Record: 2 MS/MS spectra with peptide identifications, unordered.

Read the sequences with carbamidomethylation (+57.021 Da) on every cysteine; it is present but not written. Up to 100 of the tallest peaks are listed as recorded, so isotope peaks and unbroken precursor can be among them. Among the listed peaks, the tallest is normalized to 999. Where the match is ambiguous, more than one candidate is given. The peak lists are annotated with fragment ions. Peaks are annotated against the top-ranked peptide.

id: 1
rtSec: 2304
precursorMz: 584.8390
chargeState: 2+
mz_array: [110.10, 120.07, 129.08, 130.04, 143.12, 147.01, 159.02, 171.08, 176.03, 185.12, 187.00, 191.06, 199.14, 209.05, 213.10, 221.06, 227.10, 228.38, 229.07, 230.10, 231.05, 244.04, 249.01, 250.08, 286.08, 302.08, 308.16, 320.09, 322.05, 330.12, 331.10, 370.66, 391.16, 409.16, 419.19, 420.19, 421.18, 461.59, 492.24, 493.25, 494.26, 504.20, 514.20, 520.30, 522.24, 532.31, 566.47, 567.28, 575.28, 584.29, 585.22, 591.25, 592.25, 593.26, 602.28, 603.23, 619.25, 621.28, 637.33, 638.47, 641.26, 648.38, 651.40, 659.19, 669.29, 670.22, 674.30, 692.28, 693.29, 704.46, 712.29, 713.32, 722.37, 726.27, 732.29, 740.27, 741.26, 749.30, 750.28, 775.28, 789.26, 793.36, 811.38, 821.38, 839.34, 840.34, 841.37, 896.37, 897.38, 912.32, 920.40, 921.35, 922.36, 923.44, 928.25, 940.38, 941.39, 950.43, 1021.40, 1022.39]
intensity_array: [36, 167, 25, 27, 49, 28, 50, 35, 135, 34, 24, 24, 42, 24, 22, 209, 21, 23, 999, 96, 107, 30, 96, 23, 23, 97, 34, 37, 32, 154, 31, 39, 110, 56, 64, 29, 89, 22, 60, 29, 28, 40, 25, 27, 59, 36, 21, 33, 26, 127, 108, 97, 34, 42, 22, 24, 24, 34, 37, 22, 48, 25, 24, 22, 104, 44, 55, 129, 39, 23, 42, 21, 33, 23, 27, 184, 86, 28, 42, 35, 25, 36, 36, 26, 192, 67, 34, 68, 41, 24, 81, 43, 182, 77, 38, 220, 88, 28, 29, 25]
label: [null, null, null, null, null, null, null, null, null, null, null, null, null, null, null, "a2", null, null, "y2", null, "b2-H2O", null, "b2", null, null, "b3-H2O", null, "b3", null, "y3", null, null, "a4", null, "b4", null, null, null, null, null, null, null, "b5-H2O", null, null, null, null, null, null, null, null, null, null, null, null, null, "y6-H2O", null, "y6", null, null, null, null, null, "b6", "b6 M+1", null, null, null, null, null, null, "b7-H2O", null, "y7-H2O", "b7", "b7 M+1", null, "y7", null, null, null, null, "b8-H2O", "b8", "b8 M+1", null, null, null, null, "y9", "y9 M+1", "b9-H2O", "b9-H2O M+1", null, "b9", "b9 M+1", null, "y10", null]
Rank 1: FTAVIHAVTPL (prob. 99%)
Modifications: none; Mass error: -1.5 ppm; Cleavages seen: 9 of 10; Protein match: Exostosin-1 (EXT1, Q16394); Organism: Homo sapiens

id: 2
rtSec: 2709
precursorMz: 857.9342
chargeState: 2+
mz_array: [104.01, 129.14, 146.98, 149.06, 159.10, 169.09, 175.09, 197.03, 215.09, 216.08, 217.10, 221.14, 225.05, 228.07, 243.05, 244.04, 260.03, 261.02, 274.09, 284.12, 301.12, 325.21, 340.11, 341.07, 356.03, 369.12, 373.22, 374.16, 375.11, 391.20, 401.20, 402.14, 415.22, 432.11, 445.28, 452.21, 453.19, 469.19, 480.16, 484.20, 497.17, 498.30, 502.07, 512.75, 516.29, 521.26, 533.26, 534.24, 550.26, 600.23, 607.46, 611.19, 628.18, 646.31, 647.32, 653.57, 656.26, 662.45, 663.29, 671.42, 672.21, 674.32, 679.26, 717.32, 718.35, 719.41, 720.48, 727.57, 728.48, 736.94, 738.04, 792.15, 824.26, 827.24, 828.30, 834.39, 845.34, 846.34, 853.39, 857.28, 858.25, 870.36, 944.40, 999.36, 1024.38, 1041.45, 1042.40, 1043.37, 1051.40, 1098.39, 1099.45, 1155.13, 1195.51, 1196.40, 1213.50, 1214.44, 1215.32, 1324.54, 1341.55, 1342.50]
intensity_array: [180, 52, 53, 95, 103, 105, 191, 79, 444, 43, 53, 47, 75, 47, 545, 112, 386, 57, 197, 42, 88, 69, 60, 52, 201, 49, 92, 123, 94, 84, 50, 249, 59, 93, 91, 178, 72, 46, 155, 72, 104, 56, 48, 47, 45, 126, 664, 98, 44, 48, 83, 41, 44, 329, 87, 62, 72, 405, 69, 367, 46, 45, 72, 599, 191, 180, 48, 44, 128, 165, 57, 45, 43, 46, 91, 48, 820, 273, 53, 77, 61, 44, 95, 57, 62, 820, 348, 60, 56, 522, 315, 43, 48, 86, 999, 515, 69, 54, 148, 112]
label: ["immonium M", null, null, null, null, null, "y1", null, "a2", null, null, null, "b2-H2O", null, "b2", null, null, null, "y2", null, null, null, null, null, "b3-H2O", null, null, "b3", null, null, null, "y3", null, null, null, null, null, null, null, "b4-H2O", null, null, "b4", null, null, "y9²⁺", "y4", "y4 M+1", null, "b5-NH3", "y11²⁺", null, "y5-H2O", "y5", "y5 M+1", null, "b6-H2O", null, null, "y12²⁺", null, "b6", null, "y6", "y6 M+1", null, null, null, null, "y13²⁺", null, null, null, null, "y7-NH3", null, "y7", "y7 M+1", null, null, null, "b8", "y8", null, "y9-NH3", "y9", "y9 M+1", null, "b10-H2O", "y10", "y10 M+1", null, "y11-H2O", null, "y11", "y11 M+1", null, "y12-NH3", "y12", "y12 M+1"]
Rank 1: EIMQN[Deamidated]GPVQAIMQVR (prob. 98%)
Modifications: deamidation on N5; Mass error: -0.2 ppm; Cleavages seen: 13 of 14; Protein match: Tubulointerstitial nephritis antigen (TINAG, Q9UJW2); Organism: Homo sapiens

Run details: Derived from Homo sapiens. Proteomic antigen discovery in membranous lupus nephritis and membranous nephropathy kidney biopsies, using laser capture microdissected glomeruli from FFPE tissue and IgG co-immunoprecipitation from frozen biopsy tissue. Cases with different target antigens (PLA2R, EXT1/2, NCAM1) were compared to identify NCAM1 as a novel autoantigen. Sample details: material: frozen kidney biopsy tissue; extract: IgG co-immunoprecipitation (protein G beads). Enzyme: trypsin. The spectra come from Orbitrap Fusion Lumos, and fragmentation was by HCD. The fragment scans are low resolution (about ±0.5 m/z).